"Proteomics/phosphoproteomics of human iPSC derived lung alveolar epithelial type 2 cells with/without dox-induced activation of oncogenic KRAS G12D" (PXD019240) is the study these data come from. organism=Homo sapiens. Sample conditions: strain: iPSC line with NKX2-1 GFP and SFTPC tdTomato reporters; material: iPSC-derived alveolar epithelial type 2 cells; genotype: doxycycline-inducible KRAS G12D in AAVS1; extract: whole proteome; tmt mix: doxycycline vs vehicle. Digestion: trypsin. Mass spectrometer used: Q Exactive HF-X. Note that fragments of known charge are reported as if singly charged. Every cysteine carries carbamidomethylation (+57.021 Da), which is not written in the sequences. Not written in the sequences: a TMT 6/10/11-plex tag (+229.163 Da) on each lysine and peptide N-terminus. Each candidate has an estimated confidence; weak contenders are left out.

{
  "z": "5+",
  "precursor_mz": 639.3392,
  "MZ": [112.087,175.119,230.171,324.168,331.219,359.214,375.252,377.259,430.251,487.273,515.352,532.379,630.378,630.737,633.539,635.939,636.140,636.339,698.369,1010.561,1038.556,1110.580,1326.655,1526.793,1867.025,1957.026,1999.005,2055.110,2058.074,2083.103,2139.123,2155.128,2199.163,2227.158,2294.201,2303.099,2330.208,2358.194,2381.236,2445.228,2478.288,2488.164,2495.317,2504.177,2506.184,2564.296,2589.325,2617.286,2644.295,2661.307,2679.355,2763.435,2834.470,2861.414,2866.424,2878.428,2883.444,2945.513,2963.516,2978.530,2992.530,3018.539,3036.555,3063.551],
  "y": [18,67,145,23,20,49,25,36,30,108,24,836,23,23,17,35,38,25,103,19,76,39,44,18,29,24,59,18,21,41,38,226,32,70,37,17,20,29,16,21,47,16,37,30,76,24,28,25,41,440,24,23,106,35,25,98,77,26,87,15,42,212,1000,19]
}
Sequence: EAGPNPSRPTSWKSEGSMSTDKR [secure]
Precursor error: -0.2 ppm
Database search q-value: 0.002
Source protein: SAFB-like transcription modulator (SLTM, Q9NWH9)
Protein positions: 872-894
Taxon: Homo sapiens
Neutral mass: 3191.660 Da
Matched peaks:
  112.087 imm(R-NH3)
  175.119 y1
  230.171 cleaved tag
  331.219 a1
  359.214 b1
  430.251 b2
  487.273 b3
  515.352 y2-NH3
  532.379 y2
  630.378 y3-NH3
  635.939 p-NH3(5+)
  636.140 p-NH3(5+) isotope
  636.339 p-NH3(5+) 2nd isotope
  698.369 b5
  1010.561 a8
  1038.556 b8
  1110.580 y8
  1326.655 y10
  1867.025 b13
  1957.026 y13
  2055.110 a15
  2058.074 y14
  2083.103 b15
  2155.128 y15
  2199.163 a17
  2227.158 b17
  2294.201 y16-NH3
  2330.208 a18
  2358.194 b18
  2381.236 y17-NH3
  2445.228 b19
  2478.288 y18-NH3
  2495.317 y18
  2644.295 b21-NH3
  2661.307 b21
  2763.435 y21
  2834.470 y22
  3018.539 b22